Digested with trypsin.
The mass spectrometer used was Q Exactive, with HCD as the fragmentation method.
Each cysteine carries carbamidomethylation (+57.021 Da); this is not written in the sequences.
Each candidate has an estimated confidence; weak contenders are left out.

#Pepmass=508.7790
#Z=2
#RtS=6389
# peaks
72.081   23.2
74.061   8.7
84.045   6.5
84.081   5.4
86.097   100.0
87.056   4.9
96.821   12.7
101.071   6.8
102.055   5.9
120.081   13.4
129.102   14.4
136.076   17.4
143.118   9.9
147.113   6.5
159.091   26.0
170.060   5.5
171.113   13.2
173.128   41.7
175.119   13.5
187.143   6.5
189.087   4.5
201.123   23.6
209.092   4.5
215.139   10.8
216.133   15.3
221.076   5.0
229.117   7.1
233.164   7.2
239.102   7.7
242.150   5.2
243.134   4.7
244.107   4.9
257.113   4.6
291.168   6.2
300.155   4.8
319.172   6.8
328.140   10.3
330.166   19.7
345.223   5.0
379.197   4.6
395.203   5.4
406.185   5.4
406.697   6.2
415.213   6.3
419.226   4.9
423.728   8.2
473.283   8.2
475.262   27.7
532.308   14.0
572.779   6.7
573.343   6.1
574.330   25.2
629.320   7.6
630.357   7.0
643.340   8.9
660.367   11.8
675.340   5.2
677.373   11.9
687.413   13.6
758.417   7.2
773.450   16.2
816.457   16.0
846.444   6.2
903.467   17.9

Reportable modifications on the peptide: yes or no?
No.

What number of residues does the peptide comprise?
Its length is 9 residues.

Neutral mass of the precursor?
1015.543 Da; that is (m/z − 1.00728) times 2.

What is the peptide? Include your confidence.
LGWQLQGSK
Match confidence: 99%

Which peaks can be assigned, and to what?
84.045 immonium Q-17 | 84.081 immonium K-17 | 86.097 immonium L/I | 101.071 immonium Q | 129.102 y1-18 | 143.118 a2 | 147.113 y1 | 159.091 immonium W | 171.113 b2 | 216.133 y2-18 | 291.168 y3 | 415.213 y7-17^2 | 419.226 y4 | 423.728 y7^2 | 532.308 y5 | 643.340 y6-17 | 660.367 y6 | 846.444 y7 | 903.467 y8
Likely interfering peptide: SLEIVGVGSR [z=2] - 175.119 y1 | 201.123 b2 | 319.172 y3 | 330.166 b3 | 475.262 y5 | 574.330 y6 | 687.413 y7 | 816.457 y8